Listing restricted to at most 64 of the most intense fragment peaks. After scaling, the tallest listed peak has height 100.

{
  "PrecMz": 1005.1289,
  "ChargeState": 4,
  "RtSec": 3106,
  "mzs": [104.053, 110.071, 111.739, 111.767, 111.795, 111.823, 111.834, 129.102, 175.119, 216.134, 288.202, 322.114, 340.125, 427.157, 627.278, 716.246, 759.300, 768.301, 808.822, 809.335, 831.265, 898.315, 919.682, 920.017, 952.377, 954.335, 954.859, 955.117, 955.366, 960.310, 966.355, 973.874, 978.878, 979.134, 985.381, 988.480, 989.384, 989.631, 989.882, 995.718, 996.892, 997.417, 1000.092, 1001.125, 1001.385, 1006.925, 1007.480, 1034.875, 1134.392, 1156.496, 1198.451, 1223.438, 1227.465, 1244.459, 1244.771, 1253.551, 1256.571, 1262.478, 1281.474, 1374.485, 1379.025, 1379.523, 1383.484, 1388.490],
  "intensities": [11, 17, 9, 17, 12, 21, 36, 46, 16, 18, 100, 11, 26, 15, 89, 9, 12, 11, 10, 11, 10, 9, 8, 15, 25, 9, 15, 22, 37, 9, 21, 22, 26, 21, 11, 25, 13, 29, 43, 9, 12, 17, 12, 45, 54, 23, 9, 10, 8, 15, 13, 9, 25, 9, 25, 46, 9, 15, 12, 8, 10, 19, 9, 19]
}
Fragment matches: y1 175.119, y2 288.202, y9 1156.496, y10 1253.551, y10^2+ 627.278, b3 340.125, b4 427.157, b7 716.246, b9 960.310, b12 1262.478, b3-18 322.114, b12-18 1244.459, immonium M 104.053, immonium H 110.071
Peptide: SDHSSSDDESSKPC[Carbamidomethyl]C[Carbamidomethyl]DLC[Carbamidomethyl]M[Oxidation]C[Carbamidomethyl]TASMPPQC[Carbamidomethyl]HC[Carbamidomethyl]ADIR [55%]; or SDHSSSDDESSKPC[Carbamidomethyl]C[Carbamidomethyl]DLC[Carbamidomethyl]MC[Carbamidomethyl]TASM[Oxidation]PPQC[Carbamidomethyl]HC[Carbamidomethyl]ADIR [35%]
Same sequence; the site is what is uncertain.
Measured neutral mass: 4016.486 Da

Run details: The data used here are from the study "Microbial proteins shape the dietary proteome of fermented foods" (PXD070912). Conditions of this sample: material: tempeh; extract: SDS lysate, S-Trap tryptic peptides. Protease: trypsin. Acquired on Orbitrap Exploris 480 with HCD.